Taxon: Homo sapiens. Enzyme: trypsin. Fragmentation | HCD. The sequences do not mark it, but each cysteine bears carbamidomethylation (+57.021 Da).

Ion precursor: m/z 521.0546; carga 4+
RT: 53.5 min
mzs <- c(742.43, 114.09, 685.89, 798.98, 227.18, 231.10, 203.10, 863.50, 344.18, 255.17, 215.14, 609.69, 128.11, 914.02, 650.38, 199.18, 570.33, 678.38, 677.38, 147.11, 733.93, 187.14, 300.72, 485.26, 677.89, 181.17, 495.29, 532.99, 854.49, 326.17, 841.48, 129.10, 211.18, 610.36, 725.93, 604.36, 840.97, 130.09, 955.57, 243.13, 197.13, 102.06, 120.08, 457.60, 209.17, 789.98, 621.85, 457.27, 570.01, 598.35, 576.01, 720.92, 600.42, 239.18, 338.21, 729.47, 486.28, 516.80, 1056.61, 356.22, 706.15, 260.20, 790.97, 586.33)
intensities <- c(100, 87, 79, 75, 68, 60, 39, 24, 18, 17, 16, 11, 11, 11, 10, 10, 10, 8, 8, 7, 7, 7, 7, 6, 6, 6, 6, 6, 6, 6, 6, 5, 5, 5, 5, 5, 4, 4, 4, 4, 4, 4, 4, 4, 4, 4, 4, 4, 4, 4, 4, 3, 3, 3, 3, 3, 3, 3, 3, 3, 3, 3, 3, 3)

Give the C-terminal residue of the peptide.
Lysine, written K.

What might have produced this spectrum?
[Acetyl]-VLTEIIASRTPEELRAIK (very strong, 99%)

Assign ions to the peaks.
102.06	imm. E
114.09	a1+
129.10	y1-H2O+
130.09	y1-NH3+
147.11	y1+
187.14	internal LT-CO
197.13	internal LT-H2O
203.10	internal TE-CO
215.14	internal LT
227.18	a2+
231.10	internal TE
243.13	internal EI
255.17	b2+
260.20	y2+
300.72	y5++
326.17	internal LTE-H2O
338.21	b3-H2O+
344.18	internal LTE
356.22	b3+
457.27	a4+
457.60	y12+++
485.26	b4+
495.29	y13+++
516.80	prec-NH3++++
532.99	y14+++
576.01	y15+++
598.35	b5+
600.42	y5+
609.69	y16+++
650.38	y11++
677.38	y12-NH3++
685.89	y12++
729.47	y6+
733.93	y13-NH3++
742.43	y13++
789.98	y14-H2O++
798.98	y14++
841.48	y7-NH3+
854.49	y15-H2O++
863.50	y15++
914.02	y16++
955.57	y8+
1056.61	y9+

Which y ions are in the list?
y1, y2, y5, y6, y8, y9, y11, y12, y13, y14, y15 and y16.

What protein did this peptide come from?
Annexin A5 (ANXA5, P08758), residues 109 to 126.